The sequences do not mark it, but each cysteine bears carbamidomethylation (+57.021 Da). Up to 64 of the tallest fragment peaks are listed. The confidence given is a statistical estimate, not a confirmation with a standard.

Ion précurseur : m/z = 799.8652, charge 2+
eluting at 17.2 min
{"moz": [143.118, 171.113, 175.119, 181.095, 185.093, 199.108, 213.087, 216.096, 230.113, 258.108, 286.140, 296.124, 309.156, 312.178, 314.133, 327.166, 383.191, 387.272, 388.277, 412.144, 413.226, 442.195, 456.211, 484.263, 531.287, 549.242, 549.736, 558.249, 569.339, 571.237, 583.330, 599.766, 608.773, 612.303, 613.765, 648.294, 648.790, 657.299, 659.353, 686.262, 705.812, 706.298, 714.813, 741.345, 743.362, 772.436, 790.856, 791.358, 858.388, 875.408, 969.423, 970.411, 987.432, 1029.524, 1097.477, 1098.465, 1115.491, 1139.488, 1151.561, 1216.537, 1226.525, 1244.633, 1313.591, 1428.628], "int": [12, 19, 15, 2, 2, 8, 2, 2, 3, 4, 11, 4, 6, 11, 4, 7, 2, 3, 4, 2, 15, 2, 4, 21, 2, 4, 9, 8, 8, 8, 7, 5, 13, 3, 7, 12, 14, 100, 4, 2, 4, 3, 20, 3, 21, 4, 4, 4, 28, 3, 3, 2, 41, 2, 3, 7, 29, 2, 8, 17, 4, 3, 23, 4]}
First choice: GLDPTQEDCVATHR
Match confidence: very strong, 99%
Modifications: only the fixed ones; Theoretical neutral mass: 1597.7155 Da; Backbone bonds with an ion: 12 of 13; Protein match: Hexokinase-2 (HK2, P52789); Residues: 360-373; Taxon: Homo sapiens; Neutral mass: 1597.716 Da; Residues the ladder does not order: G1-L2
Ion assignments: 175.119 [y1+] | 312.178 [y2+] | 413.226 [y3+] | 484.263 [y4+] | 583.330 [y5+] | 743.362 [y6+] | 858.388 [y7+] | 987.432 [y8+] | 1115.491 [y9+] | 558.249 [y9++] | 1216.537 [y10+] | 608.773 [y10++] | 1313.591 [y11+] | 657.299 [y11++] | 1428.628 [y12+] | 714.813 [y12++] | 171.113 [b2+] | 286.140 [b3+] | 383.191 [b4+] | 612.303 [b6+] | 741.345 [b7+] | 969.423 [y8-H2O+] | 970.411 [y8-NH3+] | 1098.465 [y9-NH3+] | 549.242 [y9-H2O++] | 549.736 [y9-NH3++] | 599.766 [y10-H2O++] | 648.294 [y11-H2O++] | 648.790 [y11-NH3++] | 705.812 [y12-H2O++] | 706.298 [y12-NH3++] | 143.118 [a2+] | 790.856 [prec-H2O++] | 791.358 [prec-NH3++] | 185.093 [internal DP-CO] | 199.108 [internal PT] | 213.087 [internal DP] | 230.113 [internal TQ] | 258.108 [internal QE] | 296.124 [internal DPT-H2O] | 309.156 [internal PTQ-H2O] | 314.133 [internal DPT] | 327.166 [internal PTQ] | 442.195 [internal DPTQ] | 456.211 [internal PTQE] | 571.237 [internal PTQED]

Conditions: Biological source: Homo sapiens. The sample: run type: fraction series; strain: Hep3B; material: cells; health: hepatocellular carcinoma; method: Q Exactive, data-dependent LC-MS/MS; fraction: fraction 17. Dissociation method: HCD.